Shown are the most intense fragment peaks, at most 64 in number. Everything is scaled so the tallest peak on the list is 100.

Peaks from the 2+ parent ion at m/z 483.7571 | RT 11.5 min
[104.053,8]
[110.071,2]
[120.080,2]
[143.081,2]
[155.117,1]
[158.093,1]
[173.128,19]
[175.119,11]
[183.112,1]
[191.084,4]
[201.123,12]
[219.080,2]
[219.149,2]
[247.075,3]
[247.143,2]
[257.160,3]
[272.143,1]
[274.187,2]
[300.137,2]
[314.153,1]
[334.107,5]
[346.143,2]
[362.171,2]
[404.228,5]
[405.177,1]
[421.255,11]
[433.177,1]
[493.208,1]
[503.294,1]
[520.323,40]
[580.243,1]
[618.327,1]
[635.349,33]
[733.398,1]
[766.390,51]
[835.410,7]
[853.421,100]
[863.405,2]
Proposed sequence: ISMDVFVR, probability 99%
Modifications: none
Precursor mass error: -0.8 ppm
Cleavages seen: 7 of 7
Neutral mass: 965.500 Da
Residues the ladder does not order: none
Peaks accounted for:
[104.053,8] Imm-M
[110.071,2] n/a
[120.080,2] Imm-F
[143.081,2] n/a
[155.117,1] n/a
[158.093,1] y1-NH3+
[173.128,19] a2+
[175.119,11] y1+
[183.112,1] b2-H2O+
[191.084,4] internal-SM-CO
[201.123,12] b2+
[219.080,2] internal-SM
[219.149,2] internal-VF-CO
[247.075,3] internal-MD
[247.143,2] internal-VF
[257.160,3] y2-NH3+
[272.143,1] n/a
[274.187,2] y2+
[300.137,2] n/a
[314.153,1] b3-H2O+
[334.107,5] internal-SMD
[346.143,2] internal-MDV
[362.171,2] internal-DVF
[404.228,5] y3-NH3+
[405.177,1] n/a
[421.255,11] y3+
[433.177,1] internal-SMDV
[493.208,1] internal-MDVF
[503.294,1] y4-NH3+
[520.323,40] y4+
[580.243,1] n/a
[618.327,1] y5-NH3+
[635.349,33] y5+
[733.398,1] n/a
[766.390,51] y6+
[835.410,7] y7-H2O+
[853.421,100] y7+
[863.405,2] n/a

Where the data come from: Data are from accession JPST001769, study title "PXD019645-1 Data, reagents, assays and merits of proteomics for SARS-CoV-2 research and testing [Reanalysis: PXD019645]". Enzyme used for proteolysis: trypsin. Recorded on Orbitrap Fusion Lumos.